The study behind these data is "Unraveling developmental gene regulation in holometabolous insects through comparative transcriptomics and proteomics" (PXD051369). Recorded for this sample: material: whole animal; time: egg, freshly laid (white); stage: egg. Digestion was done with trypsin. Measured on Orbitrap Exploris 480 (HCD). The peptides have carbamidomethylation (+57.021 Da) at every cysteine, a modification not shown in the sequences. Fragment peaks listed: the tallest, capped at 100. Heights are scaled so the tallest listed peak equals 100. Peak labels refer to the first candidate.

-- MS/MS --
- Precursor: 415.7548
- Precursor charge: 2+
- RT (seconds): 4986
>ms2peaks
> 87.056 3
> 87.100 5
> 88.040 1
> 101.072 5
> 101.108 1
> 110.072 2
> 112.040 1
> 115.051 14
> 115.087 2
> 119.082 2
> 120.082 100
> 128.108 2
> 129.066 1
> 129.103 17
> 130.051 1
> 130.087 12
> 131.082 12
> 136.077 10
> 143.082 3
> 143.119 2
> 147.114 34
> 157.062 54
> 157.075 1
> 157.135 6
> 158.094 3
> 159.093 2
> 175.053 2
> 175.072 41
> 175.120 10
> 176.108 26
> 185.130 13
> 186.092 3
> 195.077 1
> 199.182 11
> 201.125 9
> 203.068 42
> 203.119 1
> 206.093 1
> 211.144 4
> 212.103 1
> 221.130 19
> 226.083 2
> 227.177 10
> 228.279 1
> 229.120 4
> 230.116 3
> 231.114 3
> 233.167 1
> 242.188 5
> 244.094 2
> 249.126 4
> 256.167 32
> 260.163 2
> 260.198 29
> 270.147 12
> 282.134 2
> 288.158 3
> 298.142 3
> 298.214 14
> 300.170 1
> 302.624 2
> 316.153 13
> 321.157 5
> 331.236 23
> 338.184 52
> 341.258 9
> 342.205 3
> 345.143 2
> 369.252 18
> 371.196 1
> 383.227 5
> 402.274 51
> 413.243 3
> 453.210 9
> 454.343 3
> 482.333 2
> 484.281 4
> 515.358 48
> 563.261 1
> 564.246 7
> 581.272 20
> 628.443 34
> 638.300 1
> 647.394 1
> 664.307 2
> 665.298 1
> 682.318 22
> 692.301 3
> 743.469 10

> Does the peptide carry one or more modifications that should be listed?
Nope.

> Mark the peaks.
| m/z | ion |
|---|---|
| 147.11 | y(1) +K |
| 260.20 | y(2) +L |
| 331.24 | y(3) +A |
| 402.27 | y(4) +A |
| 515.36 | y(5) +L |
| 628.44 | y(6) +L |
| 743.47 | y(7) +D |
| 203.07 | b(2) +SD |
| 316.15 | b(3) +L |
| 129.10 | y(1)-H2O |
| 130.09 | y(1)-NH3 |
| 242.19 | y(2)-H2O |
| 298.14 | b(3)-H2O |
| 175.07 | a(2) |
| 288.16 | a(3) |
| 256.17 | int. LAA |
| 298.21 | int. LLA |
| 342.21 | int. DLL |
| 369.25 | int. LLAA |
| 413.24 | int. DLLA |
| 88.04 | immonium D |
| 101.11 | immonium K |

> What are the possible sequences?
  SDLLAALK	confident, 99%

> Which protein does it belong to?
Elongation factor 1-gamma (692391, A0A8R2DL95), residues 176 to 183 (not unique: other genes encoding it, 1).

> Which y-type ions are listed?
y1, y2, y3, y4, y5, y6 and y7.